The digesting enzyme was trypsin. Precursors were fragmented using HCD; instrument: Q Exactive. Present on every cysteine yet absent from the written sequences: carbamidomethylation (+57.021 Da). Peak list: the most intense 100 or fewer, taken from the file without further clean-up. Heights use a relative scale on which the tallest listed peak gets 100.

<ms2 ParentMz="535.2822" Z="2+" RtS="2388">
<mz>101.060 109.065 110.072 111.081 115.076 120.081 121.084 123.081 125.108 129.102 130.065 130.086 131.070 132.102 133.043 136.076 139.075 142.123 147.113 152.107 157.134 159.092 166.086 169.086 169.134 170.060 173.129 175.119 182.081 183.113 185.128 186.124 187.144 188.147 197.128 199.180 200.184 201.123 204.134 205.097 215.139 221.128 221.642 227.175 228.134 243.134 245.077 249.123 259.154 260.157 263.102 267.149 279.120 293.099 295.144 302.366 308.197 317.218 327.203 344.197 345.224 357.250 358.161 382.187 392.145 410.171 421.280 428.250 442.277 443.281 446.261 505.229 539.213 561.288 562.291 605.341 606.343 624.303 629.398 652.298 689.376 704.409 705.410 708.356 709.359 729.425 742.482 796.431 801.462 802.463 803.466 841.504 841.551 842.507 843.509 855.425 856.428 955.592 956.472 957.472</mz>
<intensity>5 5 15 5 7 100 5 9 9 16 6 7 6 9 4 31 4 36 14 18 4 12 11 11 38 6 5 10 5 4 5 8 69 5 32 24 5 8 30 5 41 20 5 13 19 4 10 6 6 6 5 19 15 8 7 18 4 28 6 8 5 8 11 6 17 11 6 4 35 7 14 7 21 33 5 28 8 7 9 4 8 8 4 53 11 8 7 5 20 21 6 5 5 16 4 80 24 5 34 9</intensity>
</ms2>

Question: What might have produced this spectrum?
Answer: LTFFDEIGK (99%)

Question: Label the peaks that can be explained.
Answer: imm F (120.081); y7 (855.425); a2 (187.144); y6 (708.356); b2 (215.139); y8 (956.472); y5 (561.288); b2-H2O (197.128); y2 (204.134); y3 (317.218); y7 M+1 (856.428); FFDE internal (539.213); FDE internal (392.145); y1-H2O (129.102); y4 (446.261); y1 (147.113); FFD internal (410.171); y6 M+1 (709.359); DEI internal (358.161); y8 M+1 (957.472); y2-H2O (186.124); b3-H2O (344.197); y1-NH3 (130.086); b5 (624.303); FDEI internal (505.229); a2 M+1 (188.147); y5 M+1 (562.291); imm F M+1 (121.084); y4-H2O (428.250)
Probable second peptide in the scan: FPHPPLLPVYPVAR, 3+, precursor 534.98. Ions: y1 (175.119); y3 (345.224); b3 (382.187); y4 (442.277); y5 (605.341); b6 (689.376); y6 (704.409); y7 (801.462); b7 (802.463)